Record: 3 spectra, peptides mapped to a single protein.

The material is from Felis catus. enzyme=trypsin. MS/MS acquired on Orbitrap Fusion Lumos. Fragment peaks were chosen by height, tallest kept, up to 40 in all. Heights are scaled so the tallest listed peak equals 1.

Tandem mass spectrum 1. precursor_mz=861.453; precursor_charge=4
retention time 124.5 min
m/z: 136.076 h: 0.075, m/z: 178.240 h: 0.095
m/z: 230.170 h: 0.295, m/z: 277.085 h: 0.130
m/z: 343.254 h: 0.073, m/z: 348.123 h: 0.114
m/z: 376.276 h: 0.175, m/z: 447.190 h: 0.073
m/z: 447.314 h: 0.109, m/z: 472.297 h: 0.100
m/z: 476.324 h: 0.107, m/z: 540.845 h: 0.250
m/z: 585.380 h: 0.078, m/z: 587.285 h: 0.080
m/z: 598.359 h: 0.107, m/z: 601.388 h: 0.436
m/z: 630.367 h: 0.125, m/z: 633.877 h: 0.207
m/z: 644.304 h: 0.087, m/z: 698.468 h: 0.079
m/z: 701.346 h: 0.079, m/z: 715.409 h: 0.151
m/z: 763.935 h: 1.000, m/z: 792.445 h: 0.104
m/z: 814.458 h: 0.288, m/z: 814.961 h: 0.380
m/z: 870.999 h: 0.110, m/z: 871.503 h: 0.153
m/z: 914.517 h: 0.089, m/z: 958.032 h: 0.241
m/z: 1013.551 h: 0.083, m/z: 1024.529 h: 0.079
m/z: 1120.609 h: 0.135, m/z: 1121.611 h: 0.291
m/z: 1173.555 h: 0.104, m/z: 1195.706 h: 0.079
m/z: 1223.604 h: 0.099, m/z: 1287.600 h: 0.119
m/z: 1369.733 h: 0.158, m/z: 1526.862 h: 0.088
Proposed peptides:
1. M[Oxidation]EAVLRENVDNLQSSLTPYADEFK[TMT6plex]AK[TMT6plex] (prob. 0.99)
Peak assignments: {"immonium Y": 136.076, "tag ion": 230.170, "b2": 277.085, "b3": 348.123, "y1": 376.276, "b4": 447.190, "y2": 447.314, "y4++": 476.324, "y5++": 540.845, "b10++": 587.285, "y6++": 598.359, "y7++": 633.877, "b11++": 644.304, "y8++": 715.409, "y9++": 763.935, "y10++": 814.458, "y10++ M+1": 814.961, "y11++": 870.999, "y11++ M+1": 871.503, "y12++": 914.517, "y13++": 958.032, "y14-NH3++": 1013.551, "b10": 1173.555, "y6": 1195.706, "b11-CH4SO": 1223.604, "b11": 1287.600, "y9": 1526.862}

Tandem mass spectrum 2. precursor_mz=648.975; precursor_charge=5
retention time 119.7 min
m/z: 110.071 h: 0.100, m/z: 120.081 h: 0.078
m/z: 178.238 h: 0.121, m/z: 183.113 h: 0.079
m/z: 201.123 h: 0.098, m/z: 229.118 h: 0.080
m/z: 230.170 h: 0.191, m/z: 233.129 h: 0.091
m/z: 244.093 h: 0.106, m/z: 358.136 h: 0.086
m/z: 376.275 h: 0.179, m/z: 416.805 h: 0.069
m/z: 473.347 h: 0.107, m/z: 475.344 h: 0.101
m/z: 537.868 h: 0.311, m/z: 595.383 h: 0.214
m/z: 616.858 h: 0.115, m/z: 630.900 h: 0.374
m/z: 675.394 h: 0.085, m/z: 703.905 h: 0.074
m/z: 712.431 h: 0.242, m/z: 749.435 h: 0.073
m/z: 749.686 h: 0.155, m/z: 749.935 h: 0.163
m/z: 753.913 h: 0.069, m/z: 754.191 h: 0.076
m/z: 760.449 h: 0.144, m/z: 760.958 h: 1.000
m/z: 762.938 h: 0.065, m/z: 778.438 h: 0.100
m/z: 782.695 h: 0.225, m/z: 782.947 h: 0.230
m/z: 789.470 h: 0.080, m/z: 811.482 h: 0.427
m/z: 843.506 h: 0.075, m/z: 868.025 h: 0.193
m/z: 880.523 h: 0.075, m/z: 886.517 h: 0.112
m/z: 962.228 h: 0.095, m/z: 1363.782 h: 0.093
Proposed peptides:
1. IDQNIEELK[TMT6plex]GHLTPYADELK[TMT6plex]VK[TMT6plex] (prob. 0.99)
Peak assignments: {"immonium H": 110.071, "a2": 201.123, "b2": 229.118, "tag ion": 230.170, "internal DQ": 244.093, "internal DQN": 358.136, "y1": 376.275, "y3++": 416.805, "y4++": 473.347, "y2": 475.344, "y5++": 537.868, "y6++": 595.383, "y7++": 630.900, "y8++": 712.431, "b11++": 753.913, "y9++": 760.958, "y10++": 811.482, "y16+++": 843.506, "y11++": 868.025, "y17+++": 886.517, "y19+++": 962.228}

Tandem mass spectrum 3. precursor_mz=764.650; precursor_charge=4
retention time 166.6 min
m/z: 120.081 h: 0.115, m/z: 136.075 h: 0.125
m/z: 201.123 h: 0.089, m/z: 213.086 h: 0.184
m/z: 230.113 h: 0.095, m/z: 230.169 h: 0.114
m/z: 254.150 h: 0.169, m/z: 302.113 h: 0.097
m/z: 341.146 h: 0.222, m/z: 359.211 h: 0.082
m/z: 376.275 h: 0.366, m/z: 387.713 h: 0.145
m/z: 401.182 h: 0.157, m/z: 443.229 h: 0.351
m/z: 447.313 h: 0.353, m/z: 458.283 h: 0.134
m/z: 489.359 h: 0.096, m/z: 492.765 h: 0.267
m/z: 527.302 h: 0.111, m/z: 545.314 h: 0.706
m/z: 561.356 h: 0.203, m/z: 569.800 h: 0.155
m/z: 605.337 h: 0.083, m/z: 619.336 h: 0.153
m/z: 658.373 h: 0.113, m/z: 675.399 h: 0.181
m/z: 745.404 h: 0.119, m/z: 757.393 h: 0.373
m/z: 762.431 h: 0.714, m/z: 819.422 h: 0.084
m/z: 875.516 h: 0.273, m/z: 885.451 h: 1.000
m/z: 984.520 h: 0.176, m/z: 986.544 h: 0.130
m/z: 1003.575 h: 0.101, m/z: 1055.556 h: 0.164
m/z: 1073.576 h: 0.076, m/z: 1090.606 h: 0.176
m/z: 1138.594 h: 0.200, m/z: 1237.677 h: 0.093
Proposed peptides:
1. [TMT6plex]-EVSPDQVATVVWDYFSQLSNNAK[TMT6plex] (prob. 0.99)
Peak assignments: {"immonium F": 120.081, "immonium Y": 136.075, "internal TV": 201.123, "internal PD": 213.086, "tag ion": 230.169, "internal WD": 302.113, "internal PDQ": 341.146, "b1": 359.211, "y1": 376.275, "internal VWD": 401.182, "y2": 447.313, "b2": 458.283, "b3-H2O": 527.302, "b3": 545.314, "y3": 561.356, "y9++": 619.336, "y4-NH3": 658.373, "y4": 675.399, "y5-NH3": 745.404, "b5": 757.393, "y5": 762.431, "y6": 875.516, "b6": 885.451, "b7": 984.520, "y7-NH3": 986.544, "y7": 1003.575, "b8": 1055.556, "y8-NH3": 1073.576, "y8": 1090.606, "b9-H2O": 1138.594, "y9": 1237.677}

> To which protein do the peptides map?
Apolipoprotein A-IV (APOA4, M3W955).

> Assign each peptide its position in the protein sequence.
EVSPDQVATVVWDYFSQLSNNAK (21-43), MEAVLRENVDNLQSSLTPYADEFKAK (164-189), IDQNIEELKGHLTPYADELKVK (190-211).

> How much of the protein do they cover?
Coverage by residue: 71 of 382 (19%).